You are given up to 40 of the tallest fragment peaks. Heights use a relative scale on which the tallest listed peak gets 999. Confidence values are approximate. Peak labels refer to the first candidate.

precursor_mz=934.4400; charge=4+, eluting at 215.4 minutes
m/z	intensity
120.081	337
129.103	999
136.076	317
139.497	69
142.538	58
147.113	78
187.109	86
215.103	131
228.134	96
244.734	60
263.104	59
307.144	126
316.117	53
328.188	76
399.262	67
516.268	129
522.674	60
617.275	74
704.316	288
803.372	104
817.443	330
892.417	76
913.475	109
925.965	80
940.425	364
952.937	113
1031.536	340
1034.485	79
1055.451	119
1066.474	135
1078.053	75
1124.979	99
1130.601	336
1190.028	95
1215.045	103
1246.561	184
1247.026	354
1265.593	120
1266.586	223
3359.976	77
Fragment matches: y(1)-H2O (129.10), y(7) (940.43), b(9) (1031.54), imm F (120.08), b(10) (1130.60), b(7) (817.44), imm Y (136.08), y(5) (704.32), y(17)^2 (1066.47), internal VD (215.10), b(9)^2 (516.27), y(2) (307.14), y(10) (1265.59), y(8) (1055.45), y(6) (803.37), internal IN (228.13), internal VS (187.11), y(17)-CH4SO^2 (1034.49), y(1) (147.11), internal IVD (328.19), y(4) (617.28), internal DF (263.10)
Ranked matches:
#1 LKAEDFIVDVINMDYGM[Oxidation]QEKNPIDHVSFYC[Carbamidomethyl]K (0.85)
Modified residues: oxidation on M17 and carbamidomethylation on C30
Precursor error: -4.2 ppm
Bonds covered: 12 of 30
Species: Homo sapiens
Observed mass: 3733.731 Da

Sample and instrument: Sample organism: Homo sapiens. Sample details: material: peripheral blood mononuclear cells; treatment: inflammatory stimulation plus dexamethasone; extract: nuclear proteins; method: Q Exactive LC-MS/MS. Protease used: trypsin. Spectra were acquired by HCD fragmentation.